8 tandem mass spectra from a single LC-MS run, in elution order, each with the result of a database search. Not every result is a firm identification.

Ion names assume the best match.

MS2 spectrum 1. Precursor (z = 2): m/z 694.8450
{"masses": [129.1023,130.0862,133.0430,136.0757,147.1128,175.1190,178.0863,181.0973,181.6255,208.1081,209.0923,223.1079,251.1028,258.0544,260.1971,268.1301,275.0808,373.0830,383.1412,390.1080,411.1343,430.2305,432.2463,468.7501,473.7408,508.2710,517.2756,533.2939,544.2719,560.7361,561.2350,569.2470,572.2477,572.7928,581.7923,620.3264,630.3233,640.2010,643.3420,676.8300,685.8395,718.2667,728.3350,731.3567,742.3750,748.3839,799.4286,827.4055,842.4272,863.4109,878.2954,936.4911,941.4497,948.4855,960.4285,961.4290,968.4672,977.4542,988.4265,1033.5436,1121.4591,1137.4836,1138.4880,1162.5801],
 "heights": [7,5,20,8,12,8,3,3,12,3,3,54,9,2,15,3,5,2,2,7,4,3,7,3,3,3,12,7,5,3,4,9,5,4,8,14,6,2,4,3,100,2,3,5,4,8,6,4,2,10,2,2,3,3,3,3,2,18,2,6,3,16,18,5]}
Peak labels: 147.1128 y1 | 430.2305 y4 | 544.2719 y6 | 643.3420 y7 | 799.4286 y9 | 936.4911 y10 | 468.7501 y10^2+ | 1033.5436 y11 | 517.2756 y11^2+ | 1162.5801 y12 | 581.7923 y12^2+ | 630.3233 y13^2+ | 129.1023 y1-H2O | 130.0862 y1-NH3 | 508.2710 y11-H2O^2+ | 572.7928 y12-H2O^2+ | 209.0923 b2-H2O | 572.2477 b5-H2O | 728.3350 b7-H2O | 827.4055 b8-H2O | 941.4497 b10-H2O | 685.8395 precursor-H2O^2+
First choice: EPEPHGVVGGPGEK (confident, 99%)
Backbone bonds with an ion: 9 of 13
Neutral mass: 1387.675 Da
Likely also present: SYC(cam)NDQSTGDIK (2+), giving 251.1028 b2 | 260.1971 y2 | 411.1343 b3 | 432.2463 y4 | 533.2939 y5 | 620.3264 y6 | 640.2010 b5 | 748.3839 y7 | 863.4109 y8 | 977.4542 y9 | 1137.4836 y10

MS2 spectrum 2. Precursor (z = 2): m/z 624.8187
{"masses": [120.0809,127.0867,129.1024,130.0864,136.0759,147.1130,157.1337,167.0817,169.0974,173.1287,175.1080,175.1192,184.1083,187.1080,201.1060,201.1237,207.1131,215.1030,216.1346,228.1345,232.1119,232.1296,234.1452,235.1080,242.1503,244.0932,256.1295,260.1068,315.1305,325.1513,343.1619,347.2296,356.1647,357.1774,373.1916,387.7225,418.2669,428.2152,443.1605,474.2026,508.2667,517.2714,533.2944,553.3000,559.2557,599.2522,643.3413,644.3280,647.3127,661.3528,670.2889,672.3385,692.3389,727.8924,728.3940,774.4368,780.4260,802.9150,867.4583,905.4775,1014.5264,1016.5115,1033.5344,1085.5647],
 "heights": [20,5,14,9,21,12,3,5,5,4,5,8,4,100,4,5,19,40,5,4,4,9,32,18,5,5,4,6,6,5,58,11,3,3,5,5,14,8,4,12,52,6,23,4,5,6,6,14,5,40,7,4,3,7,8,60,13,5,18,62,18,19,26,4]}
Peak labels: 147.1130 y1 | 553.3000 y5 | 780.4260 y8 | 867.4583 y9 | 1014.5264 y10 | 1085.5647 y11 | 235.1080 b2 | 129.1024 y1-H2O | 130.0864 y1-NH3 | 201.1237 y2-NH3 | 207.1131 a2 | 120.0809 imm(F) | 136.0759 imm(Y)
First choice: YAFSGVAFTSAK (probable, 95%)
Backbone bonds with an ion: 6 of 11
Neutral mass: 1247.623 Da
Likely also present: DVQMLQDAISK (2+), giving 215.1030 b2 | 234.1452 y2 | 343.1619 b3 | 347.2296 y3 | 418.2669 y4 | 474.2026 b4 | 533.2944 y5 | 661.3528 y6 | 774.4368 y7 | 905.4775 y8 | 1033.5344 y9

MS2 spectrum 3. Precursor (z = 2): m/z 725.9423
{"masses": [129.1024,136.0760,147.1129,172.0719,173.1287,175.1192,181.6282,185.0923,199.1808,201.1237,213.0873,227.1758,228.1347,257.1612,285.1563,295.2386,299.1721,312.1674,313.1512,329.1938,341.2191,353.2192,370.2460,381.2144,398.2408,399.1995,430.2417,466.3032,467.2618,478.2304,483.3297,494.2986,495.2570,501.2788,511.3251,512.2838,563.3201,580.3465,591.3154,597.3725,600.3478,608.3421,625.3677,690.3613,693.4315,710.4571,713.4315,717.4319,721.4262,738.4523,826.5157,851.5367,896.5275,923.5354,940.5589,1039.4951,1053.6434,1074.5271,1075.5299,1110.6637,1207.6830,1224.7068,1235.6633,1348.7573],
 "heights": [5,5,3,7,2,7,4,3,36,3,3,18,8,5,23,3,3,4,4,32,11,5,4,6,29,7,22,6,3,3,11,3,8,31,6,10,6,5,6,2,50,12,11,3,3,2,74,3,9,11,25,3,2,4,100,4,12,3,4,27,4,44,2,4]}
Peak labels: 175.1192 y1 | 329.1938 y3 | 430.2417 y4 | 501.2788 y5 | 600.3478 y6 | 713.4315 y7 | 826.5157 y8 | 940.5589 y9 | 1053.6434 y10 | 1110.6637 y11 | 1224.7068 y12 | 227.1758 b2 | 341.2191 b3 | 398.2408 b4 | 511.3251 b5 | 625.3677 b6 | 738.4523 b7 | 851.5367 b8 | 312.1674 y3-NH3 | 923.5354 y9-NH3 | 1207.6830 y12-NH3 | 381.2144 b4-NH3 | 494.2986 b5-NH3 | 608.3421 b6-NH3 | 721.4262 b7-NH3 | 199.1808 a2 | 370.2460 a4 | 483.3297 a5 | 597.3725 a6 | 710.4571 a7 | 717.4319 precursor-NH3^2+ | 172.0719 internal NG | 228.1347 internal IN | 285.1563 internal ING | 399.1995 internal NGIN
First choice: LINGINIIVATPGR (confident, 99%)
Backbone bonds with an ion: 11 of 13
Neutral mass: 1449.870 Da

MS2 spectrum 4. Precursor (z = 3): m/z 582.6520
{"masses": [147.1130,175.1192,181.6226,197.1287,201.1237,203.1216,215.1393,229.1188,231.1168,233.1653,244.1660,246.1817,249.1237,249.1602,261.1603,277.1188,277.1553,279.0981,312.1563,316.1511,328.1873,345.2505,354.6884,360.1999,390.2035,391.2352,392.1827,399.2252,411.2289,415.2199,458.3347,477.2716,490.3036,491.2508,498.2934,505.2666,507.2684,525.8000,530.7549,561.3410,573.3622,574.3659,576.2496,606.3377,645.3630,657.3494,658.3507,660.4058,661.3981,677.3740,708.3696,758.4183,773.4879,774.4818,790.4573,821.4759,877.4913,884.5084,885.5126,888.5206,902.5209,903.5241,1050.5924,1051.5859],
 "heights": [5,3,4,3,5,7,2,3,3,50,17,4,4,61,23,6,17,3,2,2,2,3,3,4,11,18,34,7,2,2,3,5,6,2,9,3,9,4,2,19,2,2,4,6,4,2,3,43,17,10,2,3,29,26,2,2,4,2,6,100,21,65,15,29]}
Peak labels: 175.1192 y1 | 360.1999 y3 | 507.2684 y4 | 606.3377 y5 | 677.3740 y6 | 790.4573 y7 | 877.4913 y8 | 758.4183 y14^2+ | 231.1168 b2 | 203.1216 a2
First choice: MVPVSVQQSLAVFGQR (probable, 90%)
Backbone bonds with an ion: 8 of 15
Neutral mass: 1744.934 Da
Likely also present: LYDIVAVFPK (2+), giving 147.1130 y1 | 244.1660 y2 | 277.1553 b2 | 391.2352 y3 | 392.1827 b3 | 490.3036 y4 | 505.2666 b4 | 561.3410 y5 | 660.4058 y6 | 888.5206 y8 | 1051.5859 y9

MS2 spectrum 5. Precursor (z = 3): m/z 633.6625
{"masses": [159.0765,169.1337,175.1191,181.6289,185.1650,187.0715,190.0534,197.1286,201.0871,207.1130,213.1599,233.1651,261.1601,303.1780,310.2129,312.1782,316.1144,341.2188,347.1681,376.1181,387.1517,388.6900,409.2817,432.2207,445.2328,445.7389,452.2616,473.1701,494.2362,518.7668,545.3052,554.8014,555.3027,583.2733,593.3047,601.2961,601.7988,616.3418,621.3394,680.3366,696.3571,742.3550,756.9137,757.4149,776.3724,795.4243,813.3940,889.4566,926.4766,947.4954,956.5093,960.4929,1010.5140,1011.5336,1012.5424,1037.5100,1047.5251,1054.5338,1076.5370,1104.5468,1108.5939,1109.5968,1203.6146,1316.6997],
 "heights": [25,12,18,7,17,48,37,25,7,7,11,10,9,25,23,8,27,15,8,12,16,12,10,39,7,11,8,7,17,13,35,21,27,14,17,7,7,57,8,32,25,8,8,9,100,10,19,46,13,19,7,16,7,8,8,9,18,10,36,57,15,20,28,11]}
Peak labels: 175.1191 y1 | 303.1780 y2 | 432.2207 y3 | 545.3052 y4 | 616.3418 y5 | 776.3724 y6 | 388.6900 y6^2+ | 889.4566 y7 | 445.2328 y7^2+ | 960.4929 y8 | 1047.5251 y9 | 1104.5468 y10 | 1203.6146 y11 | 1316.6997 y12 | 756.9137 y14^2+ | 187.0715 b2 | 316.1144 b3 | 387.1517 b4 | 583.2733 b6 | 696.3571 b7 | 795.4243 b8 | 1010.5140 b11 | 593.3047 y11-H2O^2+ | 159.0765 a2 | 169.1337 internal PV-CO | 185.1650 internal VI-CO | 197.1286 internal PV | 201.0871 internal EA | 213.1599 internal VI | 310.2129 internal PVI | 409.2817 internal PVIV | 757.4149 y14^2+ 13C
First choice: GEEAPVIVGSALC(cam)ALEQR (confident, 99%)
Backbone bonds with an ion: 15 of 17
Neutral mass: 1897.966 Da

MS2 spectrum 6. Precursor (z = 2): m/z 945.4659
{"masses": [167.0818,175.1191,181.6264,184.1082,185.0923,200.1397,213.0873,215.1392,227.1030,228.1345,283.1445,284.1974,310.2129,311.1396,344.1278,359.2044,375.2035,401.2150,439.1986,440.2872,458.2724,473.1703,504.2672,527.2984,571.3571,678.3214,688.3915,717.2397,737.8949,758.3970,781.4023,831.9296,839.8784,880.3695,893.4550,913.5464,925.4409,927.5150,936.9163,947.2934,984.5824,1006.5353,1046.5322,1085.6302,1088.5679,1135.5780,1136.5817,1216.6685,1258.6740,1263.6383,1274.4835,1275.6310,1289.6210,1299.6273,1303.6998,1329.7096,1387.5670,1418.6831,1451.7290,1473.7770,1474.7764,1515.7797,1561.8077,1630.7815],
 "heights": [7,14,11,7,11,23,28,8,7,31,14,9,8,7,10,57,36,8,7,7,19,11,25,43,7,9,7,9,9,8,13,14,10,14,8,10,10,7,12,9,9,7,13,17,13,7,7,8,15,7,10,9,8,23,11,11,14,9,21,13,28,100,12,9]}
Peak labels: 527.2984 y4 | 1451.7290 y13 | 311.1396 b2 | 439.1986 b3 | 1561.8077 y14-H2O | 781.4023 y14-H2O^2+ | 283.1445 a2
First choice: YFQPGDEVWAAVPPWK (possible, 60%); or something else (possible, 40%)
Neutral mass: 1888.917 Da

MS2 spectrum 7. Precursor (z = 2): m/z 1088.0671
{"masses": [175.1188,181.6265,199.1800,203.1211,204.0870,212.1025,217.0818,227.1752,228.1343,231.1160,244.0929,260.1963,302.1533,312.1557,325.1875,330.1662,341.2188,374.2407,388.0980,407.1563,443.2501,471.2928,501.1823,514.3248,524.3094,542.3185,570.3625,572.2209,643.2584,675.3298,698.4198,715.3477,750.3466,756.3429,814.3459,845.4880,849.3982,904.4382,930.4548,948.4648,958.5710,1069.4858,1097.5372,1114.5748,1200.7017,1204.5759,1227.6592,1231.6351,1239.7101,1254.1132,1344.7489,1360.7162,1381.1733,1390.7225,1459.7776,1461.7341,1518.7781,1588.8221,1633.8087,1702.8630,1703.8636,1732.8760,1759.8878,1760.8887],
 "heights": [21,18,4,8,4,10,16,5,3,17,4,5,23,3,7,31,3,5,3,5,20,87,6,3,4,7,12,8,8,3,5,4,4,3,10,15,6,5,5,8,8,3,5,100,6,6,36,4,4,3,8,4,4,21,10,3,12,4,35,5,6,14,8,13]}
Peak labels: 175.1188 y1 | 675.3298 y5 | 904.4382 y7 | 1114.5748 y9 | 1227.6592 y10 | 1390.7225 y11 | 1518.7781 y12 | 1633.8087 y13 | 1732.8760 y14 | 217.0818 b2 | 330.1662 b3 | 443.2501 b4 | 542.3185 b5 | 948.4648 b8 | 312.1557 b3-H2O | 524.3094 b5-H2O | 930.4548 b8-H2O | 514.3248 a5 | 199.1800 internal LL-CO | 227.1752 internal LL | 244.0929 internal DQ | 407.1563 internal DQY
First choice: SELLVDQYLPLTQEELER (confident, 99%)
Backbone bonds with an ion: 11 of 17
Species: Cricetulus griseus
Neutral mass: 2174.120 Da

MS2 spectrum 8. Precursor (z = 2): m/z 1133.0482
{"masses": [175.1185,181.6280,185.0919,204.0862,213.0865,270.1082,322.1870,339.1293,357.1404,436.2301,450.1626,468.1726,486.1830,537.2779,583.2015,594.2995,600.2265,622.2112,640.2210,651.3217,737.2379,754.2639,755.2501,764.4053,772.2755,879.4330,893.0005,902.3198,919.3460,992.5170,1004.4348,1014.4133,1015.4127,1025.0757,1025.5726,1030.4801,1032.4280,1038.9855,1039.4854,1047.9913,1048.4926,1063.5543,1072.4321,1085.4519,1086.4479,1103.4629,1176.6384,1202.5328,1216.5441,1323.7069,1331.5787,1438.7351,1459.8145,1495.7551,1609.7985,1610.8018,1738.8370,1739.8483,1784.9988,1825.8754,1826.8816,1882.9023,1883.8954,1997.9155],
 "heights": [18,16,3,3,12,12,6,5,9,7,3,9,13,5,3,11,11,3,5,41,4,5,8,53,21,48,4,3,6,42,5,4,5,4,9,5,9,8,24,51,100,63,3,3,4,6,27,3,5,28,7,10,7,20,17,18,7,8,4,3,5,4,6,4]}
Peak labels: 175.1185 y1 | 322.1870 y2 | 436.2301 y3 | 537.2779 y4 | 594.2995 y5 | 651.3217 y6 | 764.4053 y7 | 879.4330 y8 | 992.5170 y9 | 1063.5543 y10 | 1176.6384 y11 | 1323.7069 y12 | 1438.7351 y13 | 1495.7551 y14 | 1609.7985 y15 | 1738.8370 y16 | 1825.8754 y17 | 1882.9023 y18 | 1997.9155 y19 | 1047.9913 y20^2+ | 1202.5328 b12 | 1038.9855 y20-H2O^2+ | 1039.4854 y20-NH3^2+ | 1072.4321 b11-NH3 | 185.0919 internal PD-CO | 213.0865 internal PD | 270.1082 internal PDG | 357.1404 internal PDGS | 486.1830 internal PDGSE | 600.2265 internal PDGSEN | 1048.4926 y20^2+ 13C | 1610.8018 y15 13C | 1739.8483 y16 13C | 1826.8816 y17 13C | 1883.8954 y18 13C
First choice: GIPDGSENGDFLALDLGGTNFR (confident, 99%)
Backbone bonds with an ion: 20 of 21
Neutral mass: 2264.082 Da

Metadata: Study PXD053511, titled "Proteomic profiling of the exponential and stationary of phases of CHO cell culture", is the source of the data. Organism: Cricetulus griseus. The sample: strain: CHO-K1GS (non-antibody producing); material: cell pellet; medium: CD FortiCHO with 4 mM L-glutamine; treatment: cycloheximide before harvest; dose: 100 µg/ml for 5 min; time: 96 h (exponential phase). Digested with trypsin. Fragmentation: HCD; instrument: Orbitrap Eclipse.